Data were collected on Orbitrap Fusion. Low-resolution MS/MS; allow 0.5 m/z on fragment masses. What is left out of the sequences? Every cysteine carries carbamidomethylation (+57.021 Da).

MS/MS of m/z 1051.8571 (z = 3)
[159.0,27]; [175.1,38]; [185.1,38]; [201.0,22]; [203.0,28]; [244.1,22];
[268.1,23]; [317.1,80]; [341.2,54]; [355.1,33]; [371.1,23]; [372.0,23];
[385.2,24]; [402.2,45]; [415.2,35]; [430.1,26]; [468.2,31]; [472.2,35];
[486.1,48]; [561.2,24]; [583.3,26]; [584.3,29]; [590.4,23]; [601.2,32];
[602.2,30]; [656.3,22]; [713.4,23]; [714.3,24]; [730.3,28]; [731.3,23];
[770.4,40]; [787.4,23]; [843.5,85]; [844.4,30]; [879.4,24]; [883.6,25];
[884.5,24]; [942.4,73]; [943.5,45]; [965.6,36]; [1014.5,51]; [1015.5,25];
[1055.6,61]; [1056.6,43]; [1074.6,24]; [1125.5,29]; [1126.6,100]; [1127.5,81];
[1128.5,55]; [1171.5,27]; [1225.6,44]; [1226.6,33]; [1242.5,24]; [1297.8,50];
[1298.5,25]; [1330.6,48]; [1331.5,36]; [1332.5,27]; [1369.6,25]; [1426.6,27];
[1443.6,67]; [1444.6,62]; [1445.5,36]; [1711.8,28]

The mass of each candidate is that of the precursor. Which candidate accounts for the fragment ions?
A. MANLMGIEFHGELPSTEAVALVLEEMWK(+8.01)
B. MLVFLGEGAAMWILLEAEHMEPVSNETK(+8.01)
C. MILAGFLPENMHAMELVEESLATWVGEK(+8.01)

(A)
Ion matches (b and y): 19 for A, 4 for B and 6 for C.

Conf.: 0.99
Annotated peaks:
m/z 341.2: y2
m/z 472.2: y3
m/z 601.2: y4
m/z 730.3: y5
m/z 843.5: y6
m/z 942.4: y7
m/z 1055.6: y8
m/z 1126.6: y9
m/z 1225.6: y10
m/z 203.0: b2
m/z 317.1: b3
m/z 430.1: b4
m/z 561.2: b5
m/z 1330.6: b12
m/z 1443.6: b13
m/z 1014.5: b19^2+
m/z 583.3: y4-H2O
m/z 584.3: y4-NH3
m/z 185.1: b2-H2O
m/z 714.3: b7-NH3
m/z 1426.6: b13-NH3
m/z 1711.8: b16-NH3
m/z 175.1: a2
m/z 159.0: W immonium
m/z 844.4: y6 M+1
m/z 943.5: y7 M+1
m/z 1056.6: y8 M+1
m/z 1127.5: y9 M+1
m/z 1226.6: y10 M+1
m/z 1331.5: b12 M+1
m/z 1444.6: b13 M+1